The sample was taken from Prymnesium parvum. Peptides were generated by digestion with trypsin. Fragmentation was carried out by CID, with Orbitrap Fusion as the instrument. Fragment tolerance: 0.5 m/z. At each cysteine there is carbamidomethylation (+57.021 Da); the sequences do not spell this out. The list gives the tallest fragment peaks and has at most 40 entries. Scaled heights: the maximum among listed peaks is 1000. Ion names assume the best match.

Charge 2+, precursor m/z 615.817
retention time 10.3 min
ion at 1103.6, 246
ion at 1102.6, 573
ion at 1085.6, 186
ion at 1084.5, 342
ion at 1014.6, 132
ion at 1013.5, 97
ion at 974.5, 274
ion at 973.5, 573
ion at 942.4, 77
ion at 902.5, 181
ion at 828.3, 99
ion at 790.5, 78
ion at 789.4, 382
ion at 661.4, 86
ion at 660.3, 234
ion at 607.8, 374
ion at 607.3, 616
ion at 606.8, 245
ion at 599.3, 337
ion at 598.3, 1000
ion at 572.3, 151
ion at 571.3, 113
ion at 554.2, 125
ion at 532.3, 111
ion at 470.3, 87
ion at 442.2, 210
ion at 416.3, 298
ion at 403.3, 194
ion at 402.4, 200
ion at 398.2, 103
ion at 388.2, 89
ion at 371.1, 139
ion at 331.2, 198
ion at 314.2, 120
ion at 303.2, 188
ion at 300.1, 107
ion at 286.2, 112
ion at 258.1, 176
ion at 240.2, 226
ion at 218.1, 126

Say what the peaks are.
218.1	y2
240.2	b2-H2O
258.1	b2
286.2	b5++
403.3	y4
442.2	b4
532.3	y5
554.2	b5-NH3
571.3	b5
607.3	p-H2O++
660.3	y6
661.4	y6 isotope
789.4	y7
790.5	y7 isotope
828.3	b7
902.5	y8
942.4	b8
973.5	y9
974.5	y9 isotope
1013.5	b9
1084.5	b10
1102.6	y10
1103.6	y10 isotope

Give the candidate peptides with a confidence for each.
KEALEQENAAK
Conf.: confident, 99%

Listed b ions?
b2, b4, b5, b7, b8, b9 and b10.

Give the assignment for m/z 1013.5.
Assignment for m/z 1013.5: b9, i.e. the first 9 residues (KEALEQENA), charge 1+.

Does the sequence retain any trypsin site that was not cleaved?
Cleavage was missed after K1, for a total of 1.